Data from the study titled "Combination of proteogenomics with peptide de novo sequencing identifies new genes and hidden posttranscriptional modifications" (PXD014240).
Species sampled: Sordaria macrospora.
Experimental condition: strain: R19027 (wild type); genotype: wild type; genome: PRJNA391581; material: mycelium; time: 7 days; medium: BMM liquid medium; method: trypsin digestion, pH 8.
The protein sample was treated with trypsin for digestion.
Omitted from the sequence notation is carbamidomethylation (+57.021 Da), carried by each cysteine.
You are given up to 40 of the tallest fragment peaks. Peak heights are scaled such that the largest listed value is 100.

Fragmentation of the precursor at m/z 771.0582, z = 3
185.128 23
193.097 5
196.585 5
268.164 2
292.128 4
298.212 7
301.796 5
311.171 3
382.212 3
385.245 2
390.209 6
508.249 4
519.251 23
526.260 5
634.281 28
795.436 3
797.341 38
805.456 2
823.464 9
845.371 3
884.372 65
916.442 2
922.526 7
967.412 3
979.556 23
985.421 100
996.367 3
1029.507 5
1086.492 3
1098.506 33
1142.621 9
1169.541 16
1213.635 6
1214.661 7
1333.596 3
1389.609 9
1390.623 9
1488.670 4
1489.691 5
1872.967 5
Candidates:
* AILSGPAGGVVGYAITSYDENTR [99%]
Molecular formula: C101H159N27O35; Monoisotopic mass: 2310.1492 Da; Error: +1.5 ppm; Source protein: 5-oxoprolinase (SMACR_03136, A0A8S8ZXX1); Protein positions: 315-337; Neutral mass: 2310.153 Da; Residues the ladder does not order: A1-I2, G5-V10, N21-R23
Ion assignments: 390.209 y3; 519.251 y4; 634.281 y5; 797.341 y6; 884.372 y7; 985.421 y8; 1098.506 y9; 1169.541 y10; 185.128 b2; 298.212 b3; 385.245 b4; 823.464 b10; 922.526 b11; 979.556 b12; 1142.621 b13; 967.412 y8-H2O; 805.456 b10-H2O; 292.128 int(GYA)